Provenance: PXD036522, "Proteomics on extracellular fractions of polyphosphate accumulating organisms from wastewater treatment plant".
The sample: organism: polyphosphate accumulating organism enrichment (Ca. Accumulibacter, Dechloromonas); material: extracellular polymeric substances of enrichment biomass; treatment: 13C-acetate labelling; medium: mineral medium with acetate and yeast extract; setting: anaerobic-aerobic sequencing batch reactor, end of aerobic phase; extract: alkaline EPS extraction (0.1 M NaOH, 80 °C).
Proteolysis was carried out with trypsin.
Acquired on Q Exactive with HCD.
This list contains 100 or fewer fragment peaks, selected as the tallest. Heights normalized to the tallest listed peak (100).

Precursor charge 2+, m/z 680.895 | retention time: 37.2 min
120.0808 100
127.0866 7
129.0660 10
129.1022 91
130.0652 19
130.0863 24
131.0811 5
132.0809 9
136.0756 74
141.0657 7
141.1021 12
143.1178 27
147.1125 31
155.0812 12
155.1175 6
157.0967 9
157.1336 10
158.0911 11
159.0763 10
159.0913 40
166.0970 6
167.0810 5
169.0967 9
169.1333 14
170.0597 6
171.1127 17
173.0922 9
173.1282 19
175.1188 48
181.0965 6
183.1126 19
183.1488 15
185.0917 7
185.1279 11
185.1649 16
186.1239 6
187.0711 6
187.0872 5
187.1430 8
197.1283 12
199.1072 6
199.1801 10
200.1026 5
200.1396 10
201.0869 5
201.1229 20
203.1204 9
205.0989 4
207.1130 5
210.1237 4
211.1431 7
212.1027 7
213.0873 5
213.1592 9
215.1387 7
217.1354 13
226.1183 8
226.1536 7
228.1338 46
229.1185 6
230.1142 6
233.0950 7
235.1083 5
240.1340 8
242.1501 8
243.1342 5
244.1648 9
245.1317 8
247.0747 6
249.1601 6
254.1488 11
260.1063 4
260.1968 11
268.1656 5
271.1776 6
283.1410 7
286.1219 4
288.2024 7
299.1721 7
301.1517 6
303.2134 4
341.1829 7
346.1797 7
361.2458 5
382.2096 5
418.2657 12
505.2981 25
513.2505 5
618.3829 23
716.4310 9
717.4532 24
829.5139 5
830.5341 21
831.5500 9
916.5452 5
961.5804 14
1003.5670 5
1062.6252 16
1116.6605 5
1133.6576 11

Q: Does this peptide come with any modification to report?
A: None.

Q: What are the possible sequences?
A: GAVATMLVLSGTLK
Conf.: high

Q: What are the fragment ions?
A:
ion	m/z
y1	147.1125
y2	260.1968
y3	361.2458
y4	418.2657
y5	505.2981
y6	618.3829
y7	717.4532
y8	830.5341
y9	961.5804
y10	1062.6252
y11	1133.6576
b2	129.0660
b3	228.1338
b4	299.1721
y1-H2O	129.1022
y1-NH3	130.0863
b3-H2O	210.1237
b5-H2O	382.2096
b6-H2O	513.2505
a3	200.1396
a4	271.1776
int(AVA)	242.1501
int(TML)	346.1797

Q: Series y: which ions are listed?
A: y1, y2, y3, y4, y5, y6, y7, y8, y9, y10 and y11.